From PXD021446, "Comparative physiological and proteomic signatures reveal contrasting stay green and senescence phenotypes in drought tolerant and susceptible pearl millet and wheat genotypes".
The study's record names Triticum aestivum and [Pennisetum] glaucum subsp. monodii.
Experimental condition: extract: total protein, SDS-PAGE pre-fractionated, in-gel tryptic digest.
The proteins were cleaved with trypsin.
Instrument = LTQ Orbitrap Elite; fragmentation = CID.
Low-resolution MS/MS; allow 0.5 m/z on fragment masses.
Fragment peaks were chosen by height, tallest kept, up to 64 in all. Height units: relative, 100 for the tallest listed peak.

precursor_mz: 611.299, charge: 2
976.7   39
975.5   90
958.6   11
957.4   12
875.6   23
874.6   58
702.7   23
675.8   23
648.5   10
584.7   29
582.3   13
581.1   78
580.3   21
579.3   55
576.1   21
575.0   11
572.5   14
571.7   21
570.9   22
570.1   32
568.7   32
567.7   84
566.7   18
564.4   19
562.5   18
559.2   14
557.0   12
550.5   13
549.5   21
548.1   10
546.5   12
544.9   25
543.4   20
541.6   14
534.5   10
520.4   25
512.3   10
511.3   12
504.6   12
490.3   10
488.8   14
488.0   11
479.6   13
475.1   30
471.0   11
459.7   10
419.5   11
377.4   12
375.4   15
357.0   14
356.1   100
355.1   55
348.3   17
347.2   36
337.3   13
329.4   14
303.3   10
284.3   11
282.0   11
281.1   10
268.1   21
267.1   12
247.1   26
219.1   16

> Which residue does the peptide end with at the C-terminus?
The residue is arginine (R).

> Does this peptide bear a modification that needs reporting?
Yes, this peptide carries oxidation on M1.

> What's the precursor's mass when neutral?
M = (m/z − 1.00728) × 2 = 1220.583 Da.

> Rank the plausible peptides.
#1 M(+15.99)VTGDNLQTAR	99%

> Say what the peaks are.
347.2 -> y3+, 874.6 -> y8+, 975.5 -> y9+, 247.1 -> b2+, 520.4 -> b5+, 976.7 -> y9+ isotope

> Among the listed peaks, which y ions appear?
y3, y8 and y9.